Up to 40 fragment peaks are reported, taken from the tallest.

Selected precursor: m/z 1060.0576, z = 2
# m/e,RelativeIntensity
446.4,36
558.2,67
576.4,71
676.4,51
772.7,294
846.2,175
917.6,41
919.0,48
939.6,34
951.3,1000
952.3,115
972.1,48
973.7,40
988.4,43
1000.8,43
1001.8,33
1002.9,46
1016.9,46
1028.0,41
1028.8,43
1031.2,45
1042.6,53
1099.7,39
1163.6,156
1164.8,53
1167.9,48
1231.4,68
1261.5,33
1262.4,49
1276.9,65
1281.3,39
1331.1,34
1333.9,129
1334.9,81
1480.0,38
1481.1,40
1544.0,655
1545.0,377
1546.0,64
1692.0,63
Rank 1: SMPLFPIGIVM(ox)QLTELSAR, confident
Share of listed intensity explained: 64%
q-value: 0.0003
Taxon: Bacillus subtilis
Neutral mass: 2118.101 Da
Order not fixed by the main ion series: P3-L4, P6-I7, V10-M11, Q12-L13, T14-E15, L16-R19
Ions assigned: {"446.4": "y4+", "676.4": "y6+", "917.6": "y8+", "1163.6": "y10+", "1276.9": "y11+", "1333.9": "y12+", "1544.0": "y14+", "846.2": "y15++", "951.3": "y17++", "1016.9": "y18++", "576.4": "b5+", "772.7": "y14++ or y7-NH3+", "1164.8": "y10+ isotope", "1334.9": "y12+ isotope"}

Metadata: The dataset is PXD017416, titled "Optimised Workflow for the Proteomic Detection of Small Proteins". The sample comes from Bacillus subtilis subsp. subtilis str. 168. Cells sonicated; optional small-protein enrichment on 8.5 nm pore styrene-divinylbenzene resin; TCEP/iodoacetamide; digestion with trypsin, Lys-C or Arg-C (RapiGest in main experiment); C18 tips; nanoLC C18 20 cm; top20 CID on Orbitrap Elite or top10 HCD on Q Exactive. Conditions of this sample: strain: 168 trp+; material: cells (intracellular proteins); extract: Arg-C digest; method: LTQ Orbitrap Elite, CID. The digest was prepared with trypsin. For these spectra the fragmentation method was CID. MS2 resolution: low (0.5 m/z tolerance).